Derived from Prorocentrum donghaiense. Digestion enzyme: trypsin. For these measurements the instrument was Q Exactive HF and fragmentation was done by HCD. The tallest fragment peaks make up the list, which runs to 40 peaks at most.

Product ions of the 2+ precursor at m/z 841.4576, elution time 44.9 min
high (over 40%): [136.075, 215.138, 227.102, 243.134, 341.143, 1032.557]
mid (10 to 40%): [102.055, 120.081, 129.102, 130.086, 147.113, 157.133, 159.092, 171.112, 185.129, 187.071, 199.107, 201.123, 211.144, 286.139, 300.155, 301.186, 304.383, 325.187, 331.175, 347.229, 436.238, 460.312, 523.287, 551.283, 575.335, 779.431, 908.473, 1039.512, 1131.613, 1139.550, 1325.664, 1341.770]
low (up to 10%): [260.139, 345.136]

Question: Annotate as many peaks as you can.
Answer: 102.055 is imm E, 129.102 is y1-H2O, 130.086 is y1-NH3, 147.113 is y1, 199.107 is a2, 227.102 is b2, 325.187 is NPL internal, 341.143 is b3, 347.229 is y3, 460.312 is y4, 523.287 is a5, 551.283 is b5, 575.335 is y5, 1032.557 is y10, 1131.613 is y11, 1341.770 is y13

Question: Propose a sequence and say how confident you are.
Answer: PENPLVGAESIDLSLK (secure, 99%)

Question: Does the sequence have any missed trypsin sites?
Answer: No missed sites.

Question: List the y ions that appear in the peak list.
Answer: y1, y3, y4, y5, y10, y11 and y13.